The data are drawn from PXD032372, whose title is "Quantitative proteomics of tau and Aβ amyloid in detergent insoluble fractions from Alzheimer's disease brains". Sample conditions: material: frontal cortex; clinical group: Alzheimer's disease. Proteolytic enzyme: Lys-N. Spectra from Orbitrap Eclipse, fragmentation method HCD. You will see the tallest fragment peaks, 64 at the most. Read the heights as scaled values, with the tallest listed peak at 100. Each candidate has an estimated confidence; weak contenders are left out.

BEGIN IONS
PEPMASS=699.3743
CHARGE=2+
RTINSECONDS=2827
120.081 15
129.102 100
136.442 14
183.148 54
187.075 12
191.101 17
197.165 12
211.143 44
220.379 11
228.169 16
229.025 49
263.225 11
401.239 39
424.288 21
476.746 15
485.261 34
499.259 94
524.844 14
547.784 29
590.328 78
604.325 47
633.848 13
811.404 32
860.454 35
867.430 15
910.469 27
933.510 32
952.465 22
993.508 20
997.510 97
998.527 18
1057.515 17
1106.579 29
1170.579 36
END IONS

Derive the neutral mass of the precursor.
Evaluating 2 × (m/z − 1.00728) gives 1396.734 Da.

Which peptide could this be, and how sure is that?
KVIM(ox)VTGDHPITA
Posterior probability: 99%

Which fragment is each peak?
ion	m/z
y2+	191.101
b2-NH3+	211.143
b2+	228.169
y4+	401.239
b4-CH4SO+	424.288
b9++	499.259
b10++	547.784
b11++	604.325
y8+	811.404
b8+	860.454
y9+	910.469
b9-CH4SO+	933.510
b9+	997.510
y11-CH4SO+	1106.579
y11+	1170.579